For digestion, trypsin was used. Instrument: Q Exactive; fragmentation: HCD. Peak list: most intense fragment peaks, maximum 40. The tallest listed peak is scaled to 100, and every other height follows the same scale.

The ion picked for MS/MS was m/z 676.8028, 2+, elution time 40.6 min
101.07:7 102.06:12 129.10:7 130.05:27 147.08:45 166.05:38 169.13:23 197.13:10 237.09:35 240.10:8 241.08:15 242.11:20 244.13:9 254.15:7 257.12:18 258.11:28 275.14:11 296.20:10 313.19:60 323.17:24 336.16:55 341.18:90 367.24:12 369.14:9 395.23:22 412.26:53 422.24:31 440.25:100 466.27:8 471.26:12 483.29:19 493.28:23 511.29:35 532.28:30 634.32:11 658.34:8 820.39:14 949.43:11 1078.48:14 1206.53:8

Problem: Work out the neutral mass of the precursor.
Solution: 1351.591 Da, from (m/z − 1.00728) × 2.

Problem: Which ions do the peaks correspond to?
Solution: y(1) (147.08), y(2) (275.14), b(4) (471.26), b(5) (634.32), b(7) (820.39), b(8) (949.43), b(9) (1078.48), b(10) (1206.53), y(1)-NH3 (130.05), y(2)-H2O (257.12), y(2)-NH3 (258.11), imm(Q) (101.07), imm(E) (102.06)

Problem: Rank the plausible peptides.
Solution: KNDIYGEEEQQ
Match confidence: high, 99%